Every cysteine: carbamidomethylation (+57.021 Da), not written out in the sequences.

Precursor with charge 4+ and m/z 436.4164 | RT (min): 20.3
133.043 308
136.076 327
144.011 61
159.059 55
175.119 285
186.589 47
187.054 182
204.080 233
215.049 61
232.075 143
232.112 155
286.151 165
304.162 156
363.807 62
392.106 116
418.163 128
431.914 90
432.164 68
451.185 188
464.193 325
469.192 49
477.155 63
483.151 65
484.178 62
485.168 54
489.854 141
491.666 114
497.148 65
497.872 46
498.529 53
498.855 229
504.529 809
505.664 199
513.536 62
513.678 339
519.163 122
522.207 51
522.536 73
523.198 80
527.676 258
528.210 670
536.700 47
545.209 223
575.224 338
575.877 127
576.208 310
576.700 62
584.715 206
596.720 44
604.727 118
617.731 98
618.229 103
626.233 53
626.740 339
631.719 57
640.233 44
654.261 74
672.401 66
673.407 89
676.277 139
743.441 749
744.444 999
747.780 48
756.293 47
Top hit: no confident match

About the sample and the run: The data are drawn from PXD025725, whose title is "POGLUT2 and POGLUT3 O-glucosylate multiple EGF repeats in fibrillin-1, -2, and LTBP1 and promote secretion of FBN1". Taxonomy: Homo sapiens. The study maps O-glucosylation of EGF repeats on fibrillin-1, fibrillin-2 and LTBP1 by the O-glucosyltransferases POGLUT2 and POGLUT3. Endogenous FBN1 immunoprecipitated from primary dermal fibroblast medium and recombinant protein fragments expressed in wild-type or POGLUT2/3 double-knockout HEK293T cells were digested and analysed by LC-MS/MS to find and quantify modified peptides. Experimental condition: strain: HEK293T; material: recombinant protein purified from conditioned medium; genotype: wild type; protein: FBN2 N-terminal fragment. Protease for the digest: trypsin. The spectra come from Q Exactive, and fragmentation was by HCD.